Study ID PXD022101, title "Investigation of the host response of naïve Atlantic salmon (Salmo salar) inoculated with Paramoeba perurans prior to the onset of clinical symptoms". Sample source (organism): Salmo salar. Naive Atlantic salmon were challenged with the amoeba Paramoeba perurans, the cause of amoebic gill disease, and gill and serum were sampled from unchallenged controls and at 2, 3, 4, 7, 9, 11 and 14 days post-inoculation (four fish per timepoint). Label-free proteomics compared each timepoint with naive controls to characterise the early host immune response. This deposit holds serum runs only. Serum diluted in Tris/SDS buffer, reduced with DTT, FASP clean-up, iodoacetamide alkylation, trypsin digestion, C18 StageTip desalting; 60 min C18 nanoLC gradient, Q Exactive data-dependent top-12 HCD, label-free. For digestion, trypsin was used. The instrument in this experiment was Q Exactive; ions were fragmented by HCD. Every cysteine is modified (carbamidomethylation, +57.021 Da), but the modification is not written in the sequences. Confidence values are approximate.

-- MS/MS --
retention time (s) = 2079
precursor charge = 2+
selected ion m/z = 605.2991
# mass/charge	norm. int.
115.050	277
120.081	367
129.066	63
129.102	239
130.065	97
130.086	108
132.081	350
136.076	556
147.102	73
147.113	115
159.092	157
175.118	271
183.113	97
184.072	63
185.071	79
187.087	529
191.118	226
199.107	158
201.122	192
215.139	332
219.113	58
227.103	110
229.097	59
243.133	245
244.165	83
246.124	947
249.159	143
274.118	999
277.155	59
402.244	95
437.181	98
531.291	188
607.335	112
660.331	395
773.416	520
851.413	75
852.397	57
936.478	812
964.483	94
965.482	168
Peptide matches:
* SWYLEENIR	confident, 99%
Modifications: none | Chemical formula: C55H80N14O17 | Cleavages seen: 6 of 8 | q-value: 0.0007 | Organism: Salmo salar | Neutral mass: 1208.584 Da | Residues whose order the peaks leave open: S1-W2, N7-I8
Marked peaks:
- 175.118: y(1)
- 402.244: y(3)
- 531.291: y(4)
- 660.331: y(5)
- 773.416: y(6)
- 936.478: y(7)
- 274.118: b(2)
- 437.181: b(3)
- 246.124: a(2)
- 215.139: int(LE-CO)
- 243.133: int(LE)
- 249.159: int(YL-CO)
- 277.155: int(YL)
- 136.076: Imm-Y
- 159.092: Imm-W